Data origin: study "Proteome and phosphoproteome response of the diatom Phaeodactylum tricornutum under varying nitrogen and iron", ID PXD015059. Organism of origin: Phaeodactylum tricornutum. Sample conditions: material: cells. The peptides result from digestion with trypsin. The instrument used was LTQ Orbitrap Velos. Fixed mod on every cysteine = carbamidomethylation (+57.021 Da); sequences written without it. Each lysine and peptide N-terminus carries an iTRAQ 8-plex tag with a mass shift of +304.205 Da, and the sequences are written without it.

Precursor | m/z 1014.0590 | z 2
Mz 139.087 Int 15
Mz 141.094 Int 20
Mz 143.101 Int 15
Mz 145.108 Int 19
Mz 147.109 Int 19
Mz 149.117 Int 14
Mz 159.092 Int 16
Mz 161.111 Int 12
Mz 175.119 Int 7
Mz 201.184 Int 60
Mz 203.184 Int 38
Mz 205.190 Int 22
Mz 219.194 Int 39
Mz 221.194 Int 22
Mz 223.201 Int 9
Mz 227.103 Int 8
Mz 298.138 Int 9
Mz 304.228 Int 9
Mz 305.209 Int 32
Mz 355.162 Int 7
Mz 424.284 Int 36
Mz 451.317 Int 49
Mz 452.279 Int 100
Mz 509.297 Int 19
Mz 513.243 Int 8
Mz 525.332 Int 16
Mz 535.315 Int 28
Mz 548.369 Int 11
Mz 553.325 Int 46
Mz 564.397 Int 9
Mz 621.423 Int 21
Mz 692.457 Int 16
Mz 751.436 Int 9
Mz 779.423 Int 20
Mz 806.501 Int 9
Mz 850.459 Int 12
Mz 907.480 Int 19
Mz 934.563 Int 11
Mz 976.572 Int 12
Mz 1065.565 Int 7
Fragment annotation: 451.317 = y1, 564.397 = y2, 621.423 = y3, 692.457 = y4, 806.501 = y5, 934.563 = y7, 452.279 = b1, 553.325 = b2, 779.423 = b4, 850.459 = b5, 907.480 = b6, 535.315 = b2-18, 424.284 = a1, 525.332 = a2, 227.103 = int(PE), 298.138 = int(PEA), 355.162 = int(PEAG), 159.092 = immonium W, 305.209 = tag ion
Best hit: FTPEAGWGANAGLK
Est. probability: 99%
Not ruled out: none in contention
Modifications: only the fixed ones | Molecular formula: C79[13C]14H143N23[15N]2O25 | Calculated mass: 2026.1097 Da | Intensity explained: 55% | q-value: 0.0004 | Organism: Phaeodactylum tricornutum | Order not fixed by the main ion series: P3-E4, G8-A9